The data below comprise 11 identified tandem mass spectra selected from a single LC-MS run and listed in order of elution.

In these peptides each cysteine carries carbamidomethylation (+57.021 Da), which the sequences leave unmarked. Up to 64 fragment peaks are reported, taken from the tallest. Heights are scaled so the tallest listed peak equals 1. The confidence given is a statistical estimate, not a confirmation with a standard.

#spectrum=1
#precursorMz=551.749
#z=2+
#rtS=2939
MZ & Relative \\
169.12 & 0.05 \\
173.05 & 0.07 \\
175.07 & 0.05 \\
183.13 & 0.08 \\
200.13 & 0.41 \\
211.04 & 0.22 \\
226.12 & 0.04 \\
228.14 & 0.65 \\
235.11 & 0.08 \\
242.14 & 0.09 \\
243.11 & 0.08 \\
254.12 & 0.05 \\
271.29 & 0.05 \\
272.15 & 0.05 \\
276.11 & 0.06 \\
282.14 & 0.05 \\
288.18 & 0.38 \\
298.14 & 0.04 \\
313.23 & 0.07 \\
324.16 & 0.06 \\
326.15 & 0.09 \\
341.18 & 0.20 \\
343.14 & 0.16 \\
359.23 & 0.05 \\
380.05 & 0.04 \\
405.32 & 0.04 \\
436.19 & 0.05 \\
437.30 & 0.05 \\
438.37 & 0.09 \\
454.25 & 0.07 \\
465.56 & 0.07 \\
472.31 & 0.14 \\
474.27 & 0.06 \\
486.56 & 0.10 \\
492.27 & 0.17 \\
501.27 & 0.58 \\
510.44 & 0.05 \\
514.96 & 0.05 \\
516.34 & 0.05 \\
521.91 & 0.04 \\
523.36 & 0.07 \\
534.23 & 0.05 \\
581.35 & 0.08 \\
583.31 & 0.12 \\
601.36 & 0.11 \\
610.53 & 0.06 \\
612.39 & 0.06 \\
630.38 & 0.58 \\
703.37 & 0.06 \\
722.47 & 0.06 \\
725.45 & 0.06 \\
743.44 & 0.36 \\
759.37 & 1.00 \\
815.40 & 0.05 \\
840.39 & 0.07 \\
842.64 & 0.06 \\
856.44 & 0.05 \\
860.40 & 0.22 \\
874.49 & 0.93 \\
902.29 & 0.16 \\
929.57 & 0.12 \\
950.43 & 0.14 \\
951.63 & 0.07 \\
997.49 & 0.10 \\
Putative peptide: SLSSM(ox)ADGYR [fairly confident]
Calculated monoisotopic mass: 1101.4761 Da; Bond coverage: 4 of 9; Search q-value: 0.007; Order not shown by the fragments: S1-L2, S4-M5, A6-Y9
Labelled peaks:
- 173.05: a2
- 175.07: y1
- 183.13: b2-H2O
- 288.18: b3
- 492.27: y4-H2O
- 581.35: y5
- 815.40: y7
- 902.29: y8
- 997.49: y9-H2O

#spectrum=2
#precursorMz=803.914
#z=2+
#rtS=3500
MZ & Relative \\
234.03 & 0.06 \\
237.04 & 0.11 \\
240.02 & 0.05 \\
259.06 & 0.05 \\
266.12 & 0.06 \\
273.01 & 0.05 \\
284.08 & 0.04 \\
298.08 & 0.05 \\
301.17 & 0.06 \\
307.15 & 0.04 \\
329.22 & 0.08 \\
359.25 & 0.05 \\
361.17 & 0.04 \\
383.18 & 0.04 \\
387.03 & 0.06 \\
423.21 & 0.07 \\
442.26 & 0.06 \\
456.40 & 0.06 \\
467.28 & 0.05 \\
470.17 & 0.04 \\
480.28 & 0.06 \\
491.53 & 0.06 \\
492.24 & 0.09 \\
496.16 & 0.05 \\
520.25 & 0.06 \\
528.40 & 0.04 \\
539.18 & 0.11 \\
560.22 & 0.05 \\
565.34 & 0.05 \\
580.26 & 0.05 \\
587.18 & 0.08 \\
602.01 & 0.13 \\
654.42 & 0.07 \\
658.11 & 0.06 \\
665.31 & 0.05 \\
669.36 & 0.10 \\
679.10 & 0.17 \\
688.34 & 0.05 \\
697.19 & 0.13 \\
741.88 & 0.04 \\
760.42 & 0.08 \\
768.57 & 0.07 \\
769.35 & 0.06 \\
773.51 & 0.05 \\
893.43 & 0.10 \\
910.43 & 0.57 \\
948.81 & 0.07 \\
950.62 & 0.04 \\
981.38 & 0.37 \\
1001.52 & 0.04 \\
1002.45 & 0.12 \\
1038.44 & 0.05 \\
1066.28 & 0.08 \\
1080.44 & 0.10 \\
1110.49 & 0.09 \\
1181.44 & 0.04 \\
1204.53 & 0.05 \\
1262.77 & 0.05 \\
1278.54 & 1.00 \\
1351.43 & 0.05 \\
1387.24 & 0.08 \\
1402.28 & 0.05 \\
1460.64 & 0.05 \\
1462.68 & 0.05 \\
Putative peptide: ASVAPAEAPAHLSEEK [confident]
Calculated monoisotopic mass: 1605.7999 Da; Bond coverage: 10 of 15; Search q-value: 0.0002; Order not shown by the fragments: S2-A4, P9-H11
Labelled peaks:
- 240.02: b3-H2O
- 259.06: y2-NH3
- 301.17: a4
- 329.22: b4
- 492.24: y4
- 587.18: y5-H2O
- 602.01: b13++
- 669.36: a8
- 679.10: b8-H2O
- 697.19: b8
- 768.57: y15++
- 893.43: y8-NH3
- 910.43: y8
- 981.38: y9
- 1002.45: b11
- 1110.49: y10
- 1181.44: y11
- 1278.54: y12
- 1460.64: b15

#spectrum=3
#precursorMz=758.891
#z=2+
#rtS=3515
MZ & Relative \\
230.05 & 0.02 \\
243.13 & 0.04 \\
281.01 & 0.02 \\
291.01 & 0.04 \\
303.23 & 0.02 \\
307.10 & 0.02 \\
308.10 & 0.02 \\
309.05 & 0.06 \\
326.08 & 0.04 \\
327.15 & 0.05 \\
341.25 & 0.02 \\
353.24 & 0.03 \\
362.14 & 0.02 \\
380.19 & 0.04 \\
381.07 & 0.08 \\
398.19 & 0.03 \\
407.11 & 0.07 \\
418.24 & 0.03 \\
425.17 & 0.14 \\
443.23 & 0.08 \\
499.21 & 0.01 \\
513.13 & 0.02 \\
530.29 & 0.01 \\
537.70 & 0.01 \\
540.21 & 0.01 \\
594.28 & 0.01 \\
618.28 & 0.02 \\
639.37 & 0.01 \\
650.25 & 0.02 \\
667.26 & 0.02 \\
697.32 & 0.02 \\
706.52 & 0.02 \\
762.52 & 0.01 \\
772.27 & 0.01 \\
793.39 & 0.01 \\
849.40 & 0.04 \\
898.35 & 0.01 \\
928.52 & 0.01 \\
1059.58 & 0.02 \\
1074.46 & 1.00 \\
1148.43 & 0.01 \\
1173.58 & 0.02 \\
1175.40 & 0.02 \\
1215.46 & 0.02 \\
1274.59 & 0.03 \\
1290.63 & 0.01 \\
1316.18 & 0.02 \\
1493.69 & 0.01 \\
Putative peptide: QNTVPQSGSSIDGVK [confident]
Calculated monoisotopic mass: 1515.7529 Da; Bond coverage: 7 of 14; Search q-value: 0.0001; Order not shown by the fragments: Q1-N2, P5-Q6, S7-G8, S10-I11, D12-K15
Labelled peaks:
- 243.13: b2
- 326.08: b3-H2O
- 327.15: b3-NH3
- 353.24: y7++
- 418.24: y4
- 425.17: b4-H2O
- 443.23: b4
- 618.28: y6
- 849.40: y9
- 1074.46: y11
- 1173.58: y12
- 1274.59: y13

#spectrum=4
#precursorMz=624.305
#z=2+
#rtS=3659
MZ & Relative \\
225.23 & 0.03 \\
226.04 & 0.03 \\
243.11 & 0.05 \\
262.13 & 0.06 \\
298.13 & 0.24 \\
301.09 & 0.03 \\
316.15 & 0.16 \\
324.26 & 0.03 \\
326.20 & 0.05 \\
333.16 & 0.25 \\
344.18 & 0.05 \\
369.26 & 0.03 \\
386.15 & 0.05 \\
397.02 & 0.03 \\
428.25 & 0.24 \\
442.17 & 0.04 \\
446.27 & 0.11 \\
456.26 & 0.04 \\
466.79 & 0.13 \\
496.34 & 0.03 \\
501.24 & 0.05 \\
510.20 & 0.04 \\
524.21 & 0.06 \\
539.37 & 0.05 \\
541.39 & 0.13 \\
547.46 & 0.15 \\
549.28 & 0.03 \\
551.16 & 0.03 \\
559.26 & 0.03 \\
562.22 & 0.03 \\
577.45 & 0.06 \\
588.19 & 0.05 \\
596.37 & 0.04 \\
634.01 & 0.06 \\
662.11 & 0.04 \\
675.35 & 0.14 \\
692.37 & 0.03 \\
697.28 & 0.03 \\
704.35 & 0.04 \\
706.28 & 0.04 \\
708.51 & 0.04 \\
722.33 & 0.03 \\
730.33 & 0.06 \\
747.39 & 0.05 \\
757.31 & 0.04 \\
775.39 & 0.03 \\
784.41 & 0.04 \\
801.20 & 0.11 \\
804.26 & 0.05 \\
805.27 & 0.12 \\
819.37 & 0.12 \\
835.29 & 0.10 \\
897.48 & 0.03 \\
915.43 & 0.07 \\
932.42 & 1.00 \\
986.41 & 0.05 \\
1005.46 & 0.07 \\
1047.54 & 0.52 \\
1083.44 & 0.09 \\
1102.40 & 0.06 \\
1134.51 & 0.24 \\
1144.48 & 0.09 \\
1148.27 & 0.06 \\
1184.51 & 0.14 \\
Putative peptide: ISDPCQTIADK [confident]
Calculated monoisotopic mass: 1246.5864 Da; Bond coverage: 9 of 10; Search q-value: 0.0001; Order not shown by the fragments: D10-K11
Labelled peaks:
- 262.13: y2
- 298.13: b3-H2O
- 316.15: b3
- 333.16: y3
- 428.25: y4-H2O
- 446.27: y4
- 466.79: y8++
- 524.21: y9++
- 547.46: y5
- 675.35: y6
- 784.41: b7-H2O
- 835.29: y7
- 897.48: b8-H2O
- 932.42: y8
- 986.41: b9
- 1047.54: y9
- 1083.44: b10-H2O
- 1134.51: y10

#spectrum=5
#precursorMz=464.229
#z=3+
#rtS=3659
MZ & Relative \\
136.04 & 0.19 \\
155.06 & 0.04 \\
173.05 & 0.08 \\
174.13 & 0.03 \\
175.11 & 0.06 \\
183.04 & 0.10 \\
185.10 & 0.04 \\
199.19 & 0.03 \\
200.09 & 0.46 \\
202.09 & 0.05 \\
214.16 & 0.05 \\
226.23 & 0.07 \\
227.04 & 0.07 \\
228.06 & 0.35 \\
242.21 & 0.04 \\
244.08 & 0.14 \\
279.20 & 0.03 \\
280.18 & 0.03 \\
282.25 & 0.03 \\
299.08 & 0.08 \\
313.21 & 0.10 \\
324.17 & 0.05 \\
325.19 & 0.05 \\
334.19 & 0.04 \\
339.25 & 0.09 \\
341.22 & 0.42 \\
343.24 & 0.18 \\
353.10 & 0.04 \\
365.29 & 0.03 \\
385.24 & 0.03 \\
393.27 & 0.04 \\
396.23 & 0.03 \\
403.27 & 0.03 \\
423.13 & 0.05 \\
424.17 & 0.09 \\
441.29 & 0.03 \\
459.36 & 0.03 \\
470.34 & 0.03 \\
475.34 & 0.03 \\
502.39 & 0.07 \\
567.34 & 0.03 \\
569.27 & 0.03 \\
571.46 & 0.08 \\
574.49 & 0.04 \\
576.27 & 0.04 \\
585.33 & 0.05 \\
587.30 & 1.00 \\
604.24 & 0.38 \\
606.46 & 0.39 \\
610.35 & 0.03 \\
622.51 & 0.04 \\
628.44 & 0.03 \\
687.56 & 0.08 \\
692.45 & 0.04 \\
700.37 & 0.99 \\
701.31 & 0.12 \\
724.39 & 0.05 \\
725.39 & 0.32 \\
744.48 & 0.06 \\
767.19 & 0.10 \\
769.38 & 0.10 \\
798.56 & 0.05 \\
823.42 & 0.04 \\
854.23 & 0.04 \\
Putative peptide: QDGSAYYFSKPK [confident]
Calculated monoisotopic mass: 1389.6565 Da; Bond coverage: 4 of 11; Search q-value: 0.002; Order not shown by the fragments: Q1-S4, A5-Y6, S9-K12
Labelled peaks:
- 136.04: imm(Y)
- 244.08: y2 or b2
- 459.36: y4
- 502.39: y8++
- 604.24: b6-H2O
- 606.46: y5
- 767.19: b7-H2O
- 769.38: y6

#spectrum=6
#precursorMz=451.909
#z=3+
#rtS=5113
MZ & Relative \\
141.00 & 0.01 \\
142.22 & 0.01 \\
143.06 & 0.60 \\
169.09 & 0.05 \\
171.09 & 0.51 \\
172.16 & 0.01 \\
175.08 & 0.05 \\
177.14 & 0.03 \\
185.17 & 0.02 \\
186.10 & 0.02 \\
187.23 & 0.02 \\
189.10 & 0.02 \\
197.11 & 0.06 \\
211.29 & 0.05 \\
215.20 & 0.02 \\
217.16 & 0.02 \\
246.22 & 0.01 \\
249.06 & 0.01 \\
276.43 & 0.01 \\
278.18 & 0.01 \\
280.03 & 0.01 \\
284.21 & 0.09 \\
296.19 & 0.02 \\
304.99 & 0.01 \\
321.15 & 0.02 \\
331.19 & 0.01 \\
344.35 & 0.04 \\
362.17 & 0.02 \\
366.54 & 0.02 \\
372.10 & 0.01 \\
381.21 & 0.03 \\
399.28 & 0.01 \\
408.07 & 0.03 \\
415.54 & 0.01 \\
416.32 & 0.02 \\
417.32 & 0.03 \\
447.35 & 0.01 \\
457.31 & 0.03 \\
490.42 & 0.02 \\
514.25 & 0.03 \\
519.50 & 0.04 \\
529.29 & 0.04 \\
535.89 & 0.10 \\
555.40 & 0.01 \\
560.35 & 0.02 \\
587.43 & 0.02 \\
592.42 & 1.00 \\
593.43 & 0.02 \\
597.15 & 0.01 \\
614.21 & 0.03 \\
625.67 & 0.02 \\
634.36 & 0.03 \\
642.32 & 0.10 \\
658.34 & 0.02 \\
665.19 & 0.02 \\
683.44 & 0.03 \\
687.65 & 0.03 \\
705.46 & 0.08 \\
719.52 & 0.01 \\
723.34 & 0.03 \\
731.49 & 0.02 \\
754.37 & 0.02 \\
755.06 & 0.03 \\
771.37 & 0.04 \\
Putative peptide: AVIDAIHDGSLDK [confident]
Calculated monoisotopic mass: 1352.6936 Da; Bond coverage: 5 of 12; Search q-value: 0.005; Order not shown by the fragments: D4-I6, D8-K13
Labelled peaks:
- 143.06: a2
- 171.09: b2
- 284.21: b3
- 381.21: b4-H2O
- 535.89: y10++
- 592.42: y11++
- 634.36: y6
- 642.32: y12++
- 771.37: y7

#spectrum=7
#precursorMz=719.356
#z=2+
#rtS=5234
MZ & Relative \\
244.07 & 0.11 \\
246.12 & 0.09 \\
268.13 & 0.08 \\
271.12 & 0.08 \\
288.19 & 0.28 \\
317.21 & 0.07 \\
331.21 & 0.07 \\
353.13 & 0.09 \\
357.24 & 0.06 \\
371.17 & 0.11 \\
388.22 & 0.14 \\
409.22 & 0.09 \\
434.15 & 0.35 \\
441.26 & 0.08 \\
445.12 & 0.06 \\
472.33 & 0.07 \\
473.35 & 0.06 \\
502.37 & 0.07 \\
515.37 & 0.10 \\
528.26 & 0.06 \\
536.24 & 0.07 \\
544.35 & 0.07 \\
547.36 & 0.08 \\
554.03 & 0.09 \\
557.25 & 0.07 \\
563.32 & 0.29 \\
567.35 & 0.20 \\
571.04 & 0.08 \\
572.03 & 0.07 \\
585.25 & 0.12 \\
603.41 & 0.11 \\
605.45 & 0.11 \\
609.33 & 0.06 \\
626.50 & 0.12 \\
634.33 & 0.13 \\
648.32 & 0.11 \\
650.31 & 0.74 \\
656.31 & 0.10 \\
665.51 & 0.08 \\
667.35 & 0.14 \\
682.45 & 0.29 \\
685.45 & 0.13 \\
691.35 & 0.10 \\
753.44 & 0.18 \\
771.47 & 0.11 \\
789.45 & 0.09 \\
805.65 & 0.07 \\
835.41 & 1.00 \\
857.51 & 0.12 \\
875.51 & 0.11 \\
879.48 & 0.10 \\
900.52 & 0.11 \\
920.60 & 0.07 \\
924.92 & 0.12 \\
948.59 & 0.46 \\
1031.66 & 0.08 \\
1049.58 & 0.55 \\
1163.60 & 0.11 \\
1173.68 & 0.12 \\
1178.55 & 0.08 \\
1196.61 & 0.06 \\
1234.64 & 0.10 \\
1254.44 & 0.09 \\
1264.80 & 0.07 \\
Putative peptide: GPSFTLNASESTAR [confident]
Calculated monoisotopic mass: 1436.6896 Da; Bond coverage: 8 of 13; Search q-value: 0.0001; Order not shown by the fragments: G1-S3, N7-A8, S11-T12, A13-R14
Labelled peaks:
- 246.12: y2
- 371.17: b4-H2O
- 434.15: y4
- 472.33: b5-H2O
- 563.32: y5
- 585.25: b6-H2O
- 603.41: b6
- 650.31: y6
- 771.47: b8-NH3
- 835.41: y8
- 857.51: b9-H2O
- 875.51: b9
- 948.59: y9
- 1049.58: y10
- 1178.55: y11-H2O
- 1196.61: y11

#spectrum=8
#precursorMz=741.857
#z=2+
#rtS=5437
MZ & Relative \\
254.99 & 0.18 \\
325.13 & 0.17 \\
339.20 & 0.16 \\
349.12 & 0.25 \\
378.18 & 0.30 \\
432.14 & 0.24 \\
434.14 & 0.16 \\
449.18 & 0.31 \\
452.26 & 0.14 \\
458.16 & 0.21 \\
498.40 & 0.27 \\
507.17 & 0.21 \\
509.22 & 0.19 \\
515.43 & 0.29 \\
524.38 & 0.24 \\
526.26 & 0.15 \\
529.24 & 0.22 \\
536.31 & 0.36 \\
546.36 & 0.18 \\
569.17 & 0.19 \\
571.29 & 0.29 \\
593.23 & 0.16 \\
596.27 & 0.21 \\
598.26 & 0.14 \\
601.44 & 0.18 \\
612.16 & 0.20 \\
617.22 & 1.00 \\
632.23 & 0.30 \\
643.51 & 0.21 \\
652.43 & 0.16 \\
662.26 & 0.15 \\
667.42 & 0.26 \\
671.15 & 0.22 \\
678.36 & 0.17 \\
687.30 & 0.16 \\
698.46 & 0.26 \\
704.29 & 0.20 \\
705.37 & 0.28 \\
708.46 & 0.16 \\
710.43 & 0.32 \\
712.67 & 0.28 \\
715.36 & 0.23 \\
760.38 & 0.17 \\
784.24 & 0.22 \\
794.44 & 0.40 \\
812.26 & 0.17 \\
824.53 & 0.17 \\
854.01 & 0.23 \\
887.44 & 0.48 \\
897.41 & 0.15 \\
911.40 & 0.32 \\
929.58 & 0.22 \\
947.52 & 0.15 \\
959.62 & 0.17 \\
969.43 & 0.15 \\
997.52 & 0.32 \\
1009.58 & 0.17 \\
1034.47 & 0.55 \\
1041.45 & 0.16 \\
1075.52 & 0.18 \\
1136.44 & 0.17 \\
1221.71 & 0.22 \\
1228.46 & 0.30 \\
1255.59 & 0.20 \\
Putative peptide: VYDAFGNVQDAQR [fairly confident]
Calculated monoisotopic mass: 1481.6899 Da; Bond coverage: 4 of 12; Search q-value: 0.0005; Order not shown by the fragments: V1-D3, G6-V8, Q9-R13
Labelled peaks:
- 378.18: b3
- 449.18: b4
- 596.27: b5
- 617.22: y5
- 887.44: y8
- 1034.47: y9

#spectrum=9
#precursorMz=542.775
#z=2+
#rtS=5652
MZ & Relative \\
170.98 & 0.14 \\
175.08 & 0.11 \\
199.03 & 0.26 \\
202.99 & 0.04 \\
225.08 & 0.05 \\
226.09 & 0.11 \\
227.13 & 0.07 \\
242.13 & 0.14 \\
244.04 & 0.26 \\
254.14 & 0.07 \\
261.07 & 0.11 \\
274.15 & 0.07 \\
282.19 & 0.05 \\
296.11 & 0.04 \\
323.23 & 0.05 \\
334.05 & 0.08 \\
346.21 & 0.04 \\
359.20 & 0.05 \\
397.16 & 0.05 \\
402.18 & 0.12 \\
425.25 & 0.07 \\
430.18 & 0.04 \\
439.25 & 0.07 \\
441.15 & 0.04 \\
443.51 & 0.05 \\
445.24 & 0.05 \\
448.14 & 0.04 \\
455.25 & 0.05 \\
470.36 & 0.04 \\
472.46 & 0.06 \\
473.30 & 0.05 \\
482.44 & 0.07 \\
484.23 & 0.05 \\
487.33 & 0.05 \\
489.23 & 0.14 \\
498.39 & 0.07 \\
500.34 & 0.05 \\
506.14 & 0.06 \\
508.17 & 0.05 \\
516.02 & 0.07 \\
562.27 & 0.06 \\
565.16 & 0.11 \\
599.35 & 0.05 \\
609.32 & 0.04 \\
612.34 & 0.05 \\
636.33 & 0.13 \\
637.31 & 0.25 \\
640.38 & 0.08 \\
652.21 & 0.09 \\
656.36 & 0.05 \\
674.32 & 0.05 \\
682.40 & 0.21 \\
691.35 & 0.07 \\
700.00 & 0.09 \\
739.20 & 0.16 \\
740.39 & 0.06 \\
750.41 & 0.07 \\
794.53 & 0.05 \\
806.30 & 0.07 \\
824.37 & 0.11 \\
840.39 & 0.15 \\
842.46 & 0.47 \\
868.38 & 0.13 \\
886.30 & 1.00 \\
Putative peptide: VVFSEFDNK [confident]
Calculated monoisotopic mass: 1083.5237 Da; Bond coverage: 5 of 8; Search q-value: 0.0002; Order not shown by the fragments: F6-D7, N8-K9
Labelled peaks:
- 170.98: a2
- 199.03: b2
- 244.04: y2-NH3
- 261.07: y2
- 346.21: b3
- 506.14: y4-NH3
- 562.27: b5
- 652.21: y5
- 691.35: b6-H2O
- 739.20: y6
- 740.39: y6 13C
- 806.30: b7-H2O
- 824.37: b7
- 868.38: y7-H2O
- 886.30: y7

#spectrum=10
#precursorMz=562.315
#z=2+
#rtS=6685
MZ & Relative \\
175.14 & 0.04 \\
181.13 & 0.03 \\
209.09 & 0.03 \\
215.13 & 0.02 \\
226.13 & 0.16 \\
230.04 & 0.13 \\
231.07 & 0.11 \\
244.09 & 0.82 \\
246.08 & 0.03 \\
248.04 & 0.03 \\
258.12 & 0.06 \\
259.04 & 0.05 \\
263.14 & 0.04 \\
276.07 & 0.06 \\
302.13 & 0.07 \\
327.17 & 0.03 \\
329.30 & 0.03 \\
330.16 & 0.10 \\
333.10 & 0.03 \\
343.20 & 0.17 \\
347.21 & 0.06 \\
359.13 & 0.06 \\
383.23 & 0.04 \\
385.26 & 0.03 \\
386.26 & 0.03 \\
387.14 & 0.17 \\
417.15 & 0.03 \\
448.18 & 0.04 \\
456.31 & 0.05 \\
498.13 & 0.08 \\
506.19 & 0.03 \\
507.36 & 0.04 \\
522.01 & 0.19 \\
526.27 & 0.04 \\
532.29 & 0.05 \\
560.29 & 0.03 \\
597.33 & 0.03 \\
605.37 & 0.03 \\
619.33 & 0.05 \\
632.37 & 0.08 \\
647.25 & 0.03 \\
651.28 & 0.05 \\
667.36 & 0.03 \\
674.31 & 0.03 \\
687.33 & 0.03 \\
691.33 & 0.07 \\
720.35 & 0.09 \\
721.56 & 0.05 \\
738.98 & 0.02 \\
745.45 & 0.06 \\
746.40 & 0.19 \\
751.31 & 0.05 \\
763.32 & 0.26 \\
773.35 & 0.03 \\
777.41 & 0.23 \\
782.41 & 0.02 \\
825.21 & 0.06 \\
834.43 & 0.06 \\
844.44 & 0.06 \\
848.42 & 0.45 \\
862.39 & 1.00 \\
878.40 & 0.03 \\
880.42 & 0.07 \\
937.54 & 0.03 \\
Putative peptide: QFAGYTLVPK [confident]
Calculated monoisotopic mass: 1122.6073 Da; Bond coverage: 7 of 9; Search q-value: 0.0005; Order not shown by the fragments: Y5-T6, P9-K10
Labelled peaks:
- 226.13: y2-H2O
- 244.09: y2
- 248.04: a2
- 258.12: b2-H2O
- 276.07: b2
- 330.16: b3-NH3
- 343.20: y3
- 347.21: b3
- 387.14: b4-NH3
- 456.31: y4
- 498.13: y9++
- 651.28: b6-NH3
- 720.35: y6
- 763.32: b7-H2O
- 777.41: y7
- 848.42: y8
- 862.39: b8-H2O
- 880.42: b8

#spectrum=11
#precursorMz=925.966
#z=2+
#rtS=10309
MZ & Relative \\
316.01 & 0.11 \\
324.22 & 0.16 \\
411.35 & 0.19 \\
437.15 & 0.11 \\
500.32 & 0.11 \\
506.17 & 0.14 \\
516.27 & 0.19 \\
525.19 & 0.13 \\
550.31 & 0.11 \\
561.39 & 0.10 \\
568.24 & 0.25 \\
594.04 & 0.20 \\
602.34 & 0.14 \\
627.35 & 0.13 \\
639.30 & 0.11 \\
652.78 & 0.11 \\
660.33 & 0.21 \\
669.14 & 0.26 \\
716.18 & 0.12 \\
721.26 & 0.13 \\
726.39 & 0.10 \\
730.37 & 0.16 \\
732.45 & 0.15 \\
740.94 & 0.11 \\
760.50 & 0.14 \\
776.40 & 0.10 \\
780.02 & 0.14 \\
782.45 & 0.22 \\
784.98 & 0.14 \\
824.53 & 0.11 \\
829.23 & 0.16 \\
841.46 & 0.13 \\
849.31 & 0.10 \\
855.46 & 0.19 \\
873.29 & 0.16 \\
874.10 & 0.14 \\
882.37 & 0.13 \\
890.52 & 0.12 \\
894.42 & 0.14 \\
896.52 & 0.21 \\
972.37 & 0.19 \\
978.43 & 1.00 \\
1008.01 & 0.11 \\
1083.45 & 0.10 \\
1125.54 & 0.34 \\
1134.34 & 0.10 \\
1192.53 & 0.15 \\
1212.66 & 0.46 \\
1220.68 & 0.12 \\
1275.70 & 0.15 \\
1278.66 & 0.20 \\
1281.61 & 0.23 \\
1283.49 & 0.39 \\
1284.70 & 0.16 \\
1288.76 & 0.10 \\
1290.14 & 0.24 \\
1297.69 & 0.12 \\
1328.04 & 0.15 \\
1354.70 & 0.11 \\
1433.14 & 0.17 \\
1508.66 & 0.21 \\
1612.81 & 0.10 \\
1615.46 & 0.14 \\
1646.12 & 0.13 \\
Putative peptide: EDPLLASFPVLNYCGR [fairly confident]
Calculated monoisotopic mass: 1849.9033 Da; Bond coverage: 6 of 15; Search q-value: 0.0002; Order not shown by the fragments: E1-L5, P9-V10, N12-R16
Labelled peaks:
- 324.22: b3-H2O
- 437.15: b4-H2O
- 550.31: b5-H2O
- 568.24: b5
- 639.30: b6
- 669.14: y5
- 726.39: b7
- 782.45: y6
- 855.46: b8-H2O
- 873.29: b8
- 978.43: y8
- 1125.54: y9
- 1212.66: y10
- 1278.66: b12-H2O
- 1283.49: y11

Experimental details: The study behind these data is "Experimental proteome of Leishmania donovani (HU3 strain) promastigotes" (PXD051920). The sample was sourced from Leishmania donovani. Mid-log promastigotes lysed in SDS/urea buffer; S-Trap trypsin digestion or short-run SDS-PAGE in-gel digestion with trypsin or chymotrypsin; C18 desalting; nanoLC (180 min gradient, C18) on LTQ-Orbitrap Velos Pro, top-20 DDA with dynamic exclusion. Recorded for this sample: strain: HU3; material: promastigote cells; time: mid-logarithmic growth phase; medium: RPMI with 10% fetal bovine serum and hemin. Digestion was done with trypsin. Acquisition was done on LTQ Orbitrap Velos. MS2 resolution: low (0.5 m/z tolerance).